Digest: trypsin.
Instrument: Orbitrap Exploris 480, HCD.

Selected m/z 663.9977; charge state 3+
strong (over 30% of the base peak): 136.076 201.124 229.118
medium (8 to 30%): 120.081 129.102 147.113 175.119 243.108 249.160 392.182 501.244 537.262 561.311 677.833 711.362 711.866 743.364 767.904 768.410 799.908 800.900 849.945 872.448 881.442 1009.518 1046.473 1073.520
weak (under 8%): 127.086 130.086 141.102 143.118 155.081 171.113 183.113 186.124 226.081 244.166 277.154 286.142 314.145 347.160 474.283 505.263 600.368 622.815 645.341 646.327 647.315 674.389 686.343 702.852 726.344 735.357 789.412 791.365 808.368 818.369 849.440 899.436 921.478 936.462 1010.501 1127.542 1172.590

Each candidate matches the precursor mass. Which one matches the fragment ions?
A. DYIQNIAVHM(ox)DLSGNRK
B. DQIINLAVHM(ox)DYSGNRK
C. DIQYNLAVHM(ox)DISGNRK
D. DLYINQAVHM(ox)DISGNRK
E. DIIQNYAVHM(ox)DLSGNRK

Answer: D (DLYINQAVHM(ox)DISGNRK). A count of matched b and y ions gives 11 for A, 5 for B, 11 for C, 16 for D and 11 for E.

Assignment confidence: 99%
Peak annotations: 147.113 is y1, 474.283 is y4, 561.311 is y5, 674.389 is y6, 789.412 is y7, 936.462 is y8, 1073.520 is y9, 537.262 is y9²⁺, 1172.590 is y10, 686.343 is y12²⁺, 743.364 is y13²⁺, 799.908 is y14²⁺, 881.442 is y15²⁺, 229.118 is b2, 392.182 is b3, 505.263 is b4, 129.102 is y1-H2O, 130.086 is y1-NH3, 1009.518 is y9-CH4SO, 677.833 is y12-NH3²⁺, 711.362 is y13-CH4SO²⁺, 767.904 is y14-CH4SO²⁺, 849.440 is y15-CH4SO²⁺, 872.448 is y15-H2O²⁺, 201.124 is a2, 143.118 is int(AV-CO), 171.113 is int(AV), 243.108 is int(NQ), 249.160 is int(LY-CO), 277.154 is int(LY), 314.145 is int(NQA), 136.076 is Imm-Y, 711.866 is y13-CH4SO²⁺ 13C, 768.410 is y14-CH4SO²⁺ 13C, 849.945 is y15-CH4SO²⁺ 13C